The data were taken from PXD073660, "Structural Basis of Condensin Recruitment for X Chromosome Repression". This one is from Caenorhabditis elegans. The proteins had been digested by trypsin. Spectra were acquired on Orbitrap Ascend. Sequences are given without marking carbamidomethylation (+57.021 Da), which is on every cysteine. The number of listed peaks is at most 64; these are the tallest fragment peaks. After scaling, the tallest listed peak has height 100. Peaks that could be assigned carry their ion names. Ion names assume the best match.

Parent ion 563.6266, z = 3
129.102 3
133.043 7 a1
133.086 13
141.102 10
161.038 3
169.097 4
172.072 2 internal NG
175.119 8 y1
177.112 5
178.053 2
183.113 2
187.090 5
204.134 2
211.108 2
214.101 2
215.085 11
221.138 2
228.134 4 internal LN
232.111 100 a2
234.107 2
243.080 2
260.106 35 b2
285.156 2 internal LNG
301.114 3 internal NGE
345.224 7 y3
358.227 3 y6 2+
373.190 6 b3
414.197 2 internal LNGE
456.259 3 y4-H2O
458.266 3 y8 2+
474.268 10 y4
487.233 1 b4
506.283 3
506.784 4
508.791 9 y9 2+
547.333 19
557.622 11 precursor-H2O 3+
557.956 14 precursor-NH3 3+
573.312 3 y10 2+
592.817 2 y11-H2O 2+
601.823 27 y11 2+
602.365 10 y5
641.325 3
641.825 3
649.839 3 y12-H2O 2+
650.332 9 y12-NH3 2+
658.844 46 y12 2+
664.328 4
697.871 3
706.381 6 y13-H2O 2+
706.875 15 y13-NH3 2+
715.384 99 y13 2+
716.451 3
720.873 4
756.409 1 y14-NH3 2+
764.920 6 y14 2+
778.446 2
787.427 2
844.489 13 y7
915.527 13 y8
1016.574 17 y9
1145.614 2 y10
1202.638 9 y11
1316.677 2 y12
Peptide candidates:
- CVLNGETAEIKEGIR: 99%
Molecular formula: C70H121N21O25S
Calculated monoisotopic mass: 1687.8563 Da
Mass error: +1.0 ppm
Matched intensity: 81%
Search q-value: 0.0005
Protein: Condensin complex subunit 1 (dpy-28, Q9U2M1)
Residues: 707-721
Residues whose order the peaks leave open: G13-I14